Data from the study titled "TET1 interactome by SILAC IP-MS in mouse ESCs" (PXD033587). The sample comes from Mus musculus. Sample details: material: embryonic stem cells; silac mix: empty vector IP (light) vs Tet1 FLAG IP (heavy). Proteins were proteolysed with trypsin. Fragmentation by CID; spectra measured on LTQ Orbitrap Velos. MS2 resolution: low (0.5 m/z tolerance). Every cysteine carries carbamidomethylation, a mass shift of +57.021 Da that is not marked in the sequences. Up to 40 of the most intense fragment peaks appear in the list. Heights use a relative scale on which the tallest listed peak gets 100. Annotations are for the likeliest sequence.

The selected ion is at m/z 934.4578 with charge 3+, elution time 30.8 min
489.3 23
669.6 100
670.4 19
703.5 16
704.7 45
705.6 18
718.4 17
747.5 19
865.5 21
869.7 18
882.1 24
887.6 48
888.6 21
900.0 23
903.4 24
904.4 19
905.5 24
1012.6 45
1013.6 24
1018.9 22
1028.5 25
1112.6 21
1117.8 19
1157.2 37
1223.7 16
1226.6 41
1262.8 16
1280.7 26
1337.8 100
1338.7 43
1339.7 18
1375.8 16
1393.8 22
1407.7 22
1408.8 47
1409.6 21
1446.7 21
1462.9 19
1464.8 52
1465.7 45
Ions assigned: 489.3 (y4), 718.4 (y6 +QT), 865.5 (y7 +M(ox)), 1012.6 (y8 +F), 1337.8 (y11 +PEV), 669.6 (y11++), 1408.8 (y12 +A), 704.7 (y12++), 747.5 (b7), 905.5 (b9 +GT), 1117.8 (b11 +PD), 1393.8 (b13 +YI), 1464.8 (b14 +A), 1157.2 (b21++), 1223.7 (y10-NH3), 887.6 (b9-H2O), 1280.7 (b12 or y23++), 888.6 (b9-H2O 13C), 1013.6 (y8 13C), 1338.7 (y11 13C), 1409.6 (y12 13C), 1465.7 (b14 13C)
Interpretation: QLAFSTVGTPDYIAPEVFM(ox)QTGYNK(+8)
Confidence in the match: very likely
Also possible: none close
Precursor error: +0.2 ppm
Cleavages seen: 9 of 24
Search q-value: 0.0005
Order not shown by the fragments: Q1-V7, G8-T9, P10-D11, Y12-I13, P15-V17, Q20-T21, G22-K25